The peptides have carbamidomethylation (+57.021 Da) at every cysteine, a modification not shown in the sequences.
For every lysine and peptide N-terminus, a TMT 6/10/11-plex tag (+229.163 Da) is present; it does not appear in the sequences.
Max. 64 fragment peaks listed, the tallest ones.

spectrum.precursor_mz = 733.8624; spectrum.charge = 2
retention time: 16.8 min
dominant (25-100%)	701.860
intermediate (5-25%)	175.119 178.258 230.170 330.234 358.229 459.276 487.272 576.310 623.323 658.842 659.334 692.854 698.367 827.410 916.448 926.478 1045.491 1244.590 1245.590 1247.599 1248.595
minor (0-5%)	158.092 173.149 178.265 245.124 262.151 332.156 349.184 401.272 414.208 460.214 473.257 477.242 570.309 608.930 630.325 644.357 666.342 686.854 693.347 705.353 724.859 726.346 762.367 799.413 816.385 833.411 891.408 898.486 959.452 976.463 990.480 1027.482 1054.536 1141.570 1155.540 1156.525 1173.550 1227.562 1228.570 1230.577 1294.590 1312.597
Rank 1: QEM[+15.9949]QEVQSSR (confidence 0.99)
PTMs: oxidation on M3
Chemical formula: C55[13C]4H100N17[15N]O23S
Calculated monoisotopic mass: 1465.7034 Da
Bonds covered: 9 of 9
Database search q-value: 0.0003
Residues the ladder does not order: none
Assignments: 158.09 is y1-17 | 175.12 is y1 | 230.17 is intact tag | 245.12 is y2-17 | 262.15 is y2 | 330.23 is a1 | 332.16 is y3-17 | 349.18 is y3 | 358.23 is b1 | 459.28 is a2 | 460.21 is y4-17 | 477.24 is y4 | 487.27 is b2 | 570.31 is b3-64 | 576.31 is y5 | 698.37 is b4-64 | 701.86 is parent-64^2 | 705.35 is y6 | 724.86 is parent-18^2 | 762.37 is b4 | 816.39 is y7-17 | 827.41 is b5-64 | 833.41 is y7 | 891.41 is b5 | 916.45 is y8-64 | 926.48 is b6-64 | 990.48 is b6 | 1045.49 is y9-64 | 1054.54 is b7-64 | 1141.57 is b8-64

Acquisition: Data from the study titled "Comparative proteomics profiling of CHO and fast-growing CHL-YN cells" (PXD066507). The sample was obtained from Cricetulus griseus. Recorded for this sample: tmt channels: CHO-K1-IgG cells, CHL-YN-IgG cells, lung tissue (triplicates); fraction: 24. Digestion protease: trypsin. Mass spectrometer: Orbitrap Fusion Lumos. Fragmentation method: HCD.